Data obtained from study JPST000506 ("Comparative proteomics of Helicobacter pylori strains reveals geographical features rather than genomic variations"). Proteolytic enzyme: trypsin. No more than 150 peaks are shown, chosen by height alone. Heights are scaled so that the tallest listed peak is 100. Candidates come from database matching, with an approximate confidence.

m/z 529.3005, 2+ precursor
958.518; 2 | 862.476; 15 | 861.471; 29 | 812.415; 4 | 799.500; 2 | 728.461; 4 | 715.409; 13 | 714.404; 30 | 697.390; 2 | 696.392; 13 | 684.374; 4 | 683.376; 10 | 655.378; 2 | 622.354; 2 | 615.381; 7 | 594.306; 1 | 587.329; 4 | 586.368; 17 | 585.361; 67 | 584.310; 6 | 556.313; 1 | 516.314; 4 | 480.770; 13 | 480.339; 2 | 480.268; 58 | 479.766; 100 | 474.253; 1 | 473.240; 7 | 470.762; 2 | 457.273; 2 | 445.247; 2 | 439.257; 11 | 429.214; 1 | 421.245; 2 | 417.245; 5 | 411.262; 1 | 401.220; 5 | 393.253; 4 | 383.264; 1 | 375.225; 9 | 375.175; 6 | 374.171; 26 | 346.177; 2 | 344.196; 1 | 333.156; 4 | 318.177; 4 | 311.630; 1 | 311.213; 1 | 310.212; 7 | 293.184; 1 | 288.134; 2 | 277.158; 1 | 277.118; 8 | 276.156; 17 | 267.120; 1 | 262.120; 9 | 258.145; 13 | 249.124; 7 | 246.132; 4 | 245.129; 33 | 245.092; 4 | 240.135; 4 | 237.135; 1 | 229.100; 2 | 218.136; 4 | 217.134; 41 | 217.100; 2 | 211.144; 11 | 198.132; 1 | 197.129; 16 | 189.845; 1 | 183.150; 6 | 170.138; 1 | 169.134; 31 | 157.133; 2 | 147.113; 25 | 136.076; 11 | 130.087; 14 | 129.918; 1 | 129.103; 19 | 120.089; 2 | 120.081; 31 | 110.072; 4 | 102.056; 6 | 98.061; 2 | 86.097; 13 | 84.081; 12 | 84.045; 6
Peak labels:
  147.113 y1
  276.156 y2
  375.225 y3
  585.361 y5
  293.184 y5 2+
  714.404 y6
  861.471 y7
  958.518 y8
  479.766 y8 2+
  197.129 b2
  344.196 b3
  473.240 b4
  683.376 b6
  129.103 y1-H2O
  130.087 y1-NH3
  258.145 y2-H2O
  696.392 y6-H2O
  470.762 y8-H2O 2+
  169.134 a2
  445.247 a4
  655.378 a6
  183.150 int. PL-CO
  211.144 int. PL
  217.134 int. PF-CO
  245.129 int. PF
  249.124 int. FE-CO
  277.118 int. FE
  310.212 int. PLV
  374.171 int. PFE
  439.257 int. EPLV
  584.310 int. PFEPL
  84.045 imm. E-H2O
  84.081 imm. K-NH3
  86.097 imm. L/I
  102.056 imm. E
  120.081 imm. F
  170.138 a2 M+1
  198.132 b2 M+1
  218.136 int. PF-CO M+1
  246.132 int. PF M+1
  277.158 y2 M+1
  311.213 int. PLV M+1
  375.175 int. PFE M+1
  480.268 y8 2+ M+1
  480.770 y8 2+ M+2
  586.368 y5 M+1
  684.374 b6 M+1
  697.390 y6-H2O M+1
  715.409 y6 M+1
  862.476 y7 M+1
Candidate: VPFEPLVEK (prob. 0.99)
Mods: none | Formula: C51H80N10O14 | Precursor mass error: +0.8 ppm | Share of listed intensity explained: 87% | Bond coverage: 7 of 8 | Organism: Helicobacter pylori